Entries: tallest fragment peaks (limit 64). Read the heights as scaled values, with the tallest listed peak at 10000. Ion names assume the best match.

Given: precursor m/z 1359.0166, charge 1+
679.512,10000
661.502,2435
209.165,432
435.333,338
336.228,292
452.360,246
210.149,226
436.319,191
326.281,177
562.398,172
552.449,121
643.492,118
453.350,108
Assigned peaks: b4 (453.350); b6 +LL (679.512); b6-H2O (661.502)
Assignment: LLLLLLLLLLLP-[Amidated]
Certainty: low, 60%
Lower-ranked matches: another sequence or form - low, 40%
Observed mass: 1358.009 Da

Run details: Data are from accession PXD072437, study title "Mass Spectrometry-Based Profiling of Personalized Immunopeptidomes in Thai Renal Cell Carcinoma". Taxonomy: Homo sapiens. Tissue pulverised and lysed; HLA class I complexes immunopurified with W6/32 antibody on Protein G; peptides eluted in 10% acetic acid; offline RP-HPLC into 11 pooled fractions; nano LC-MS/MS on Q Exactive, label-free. Sample conditions: material: kidney tumour tissue; clinical group: renal cell carcinoma; extract: HLA class I immunopeptides (W6/32 immunoprecipitation); fraction: 7. The samples were not digested with a protease. MS instrument: Q Exactive HF.